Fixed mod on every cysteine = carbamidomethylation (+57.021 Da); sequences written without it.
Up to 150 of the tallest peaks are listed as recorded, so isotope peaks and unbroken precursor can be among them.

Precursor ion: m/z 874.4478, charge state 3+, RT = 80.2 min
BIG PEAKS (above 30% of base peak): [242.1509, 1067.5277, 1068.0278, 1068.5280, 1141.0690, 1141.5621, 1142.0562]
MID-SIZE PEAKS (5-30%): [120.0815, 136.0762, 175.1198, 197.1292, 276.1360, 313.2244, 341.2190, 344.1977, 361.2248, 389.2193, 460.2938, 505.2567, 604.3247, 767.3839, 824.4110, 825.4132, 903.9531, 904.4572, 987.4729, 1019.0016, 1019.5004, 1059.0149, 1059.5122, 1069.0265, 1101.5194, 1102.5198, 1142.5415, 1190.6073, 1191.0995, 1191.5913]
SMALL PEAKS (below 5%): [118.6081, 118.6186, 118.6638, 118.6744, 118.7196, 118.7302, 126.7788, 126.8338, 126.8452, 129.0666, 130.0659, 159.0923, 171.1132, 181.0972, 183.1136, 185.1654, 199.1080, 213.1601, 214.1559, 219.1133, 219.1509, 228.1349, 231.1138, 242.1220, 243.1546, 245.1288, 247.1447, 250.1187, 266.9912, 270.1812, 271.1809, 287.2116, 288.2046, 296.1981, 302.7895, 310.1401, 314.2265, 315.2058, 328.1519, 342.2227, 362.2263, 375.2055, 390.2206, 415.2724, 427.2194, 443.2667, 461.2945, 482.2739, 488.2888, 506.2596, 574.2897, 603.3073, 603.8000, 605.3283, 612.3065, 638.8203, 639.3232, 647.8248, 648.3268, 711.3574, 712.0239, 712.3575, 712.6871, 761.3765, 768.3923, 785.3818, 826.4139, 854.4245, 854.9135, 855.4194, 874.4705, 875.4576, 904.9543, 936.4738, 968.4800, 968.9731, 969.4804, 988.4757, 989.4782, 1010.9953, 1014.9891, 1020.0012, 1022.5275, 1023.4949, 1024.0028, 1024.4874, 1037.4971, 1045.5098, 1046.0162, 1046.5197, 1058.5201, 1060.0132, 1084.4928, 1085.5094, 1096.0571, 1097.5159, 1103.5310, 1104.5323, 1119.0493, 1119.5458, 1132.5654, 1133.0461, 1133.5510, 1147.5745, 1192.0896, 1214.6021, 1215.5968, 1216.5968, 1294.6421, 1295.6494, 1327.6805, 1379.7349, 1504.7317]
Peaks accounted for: none
Likeliest peptide: no peptide assigned
Precursor neutral mass: 2620.322 Da

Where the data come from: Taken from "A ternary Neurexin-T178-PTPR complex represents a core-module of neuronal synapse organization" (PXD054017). The study's record names Mus musculus and Rattus norvegicus. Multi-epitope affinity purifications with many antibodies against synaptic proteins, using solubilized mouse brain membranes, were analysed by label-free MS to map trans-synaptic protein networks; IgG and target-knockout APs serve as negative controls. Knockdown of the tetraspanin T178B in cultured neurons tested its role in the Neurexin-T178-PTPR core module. Cleaved with trypsin. Fragmentation: HCD.